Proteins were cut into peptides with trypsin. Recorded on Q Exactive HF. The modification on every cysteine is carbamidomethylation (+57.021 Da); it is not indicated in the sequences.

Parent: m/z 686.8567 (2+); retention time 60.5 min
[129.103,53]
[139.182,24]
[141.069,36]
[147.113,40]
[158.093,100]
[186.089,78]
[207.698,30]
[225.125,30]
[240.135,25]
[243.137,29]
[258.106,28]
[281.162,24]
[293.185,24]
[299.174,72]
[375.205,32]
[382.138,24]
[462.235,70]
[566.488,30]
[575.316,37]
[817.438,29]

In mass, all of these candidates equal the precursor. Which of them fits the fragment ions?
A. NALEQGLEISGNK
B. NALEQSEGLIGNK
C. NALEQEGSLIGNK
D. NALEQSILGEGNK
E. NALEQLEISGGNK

NALEQLEISGGNK, option E. Matched b and y fragment ions: 4 for A, 4 for B, 4 for C, 4 for D and 7 for E.

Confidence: 99%
Peak annotations:
| m/z | ion |
|---|---|
| 129.10 | y1-H2O+ |
| 147.11 | y1+ |
| 158.09 | a2+ |
| 186.09 | b2+ |
| 225.13 | internal LE-H2O |
| 243.14 | internal LE |
| 281.16 | b3-H2O+ |
| 299.17 | b3+ |
| 375.21 | y4+ |
| 462.24 | y5+ |
| 575.32 | y6+ |
| 817.44 | y8+ |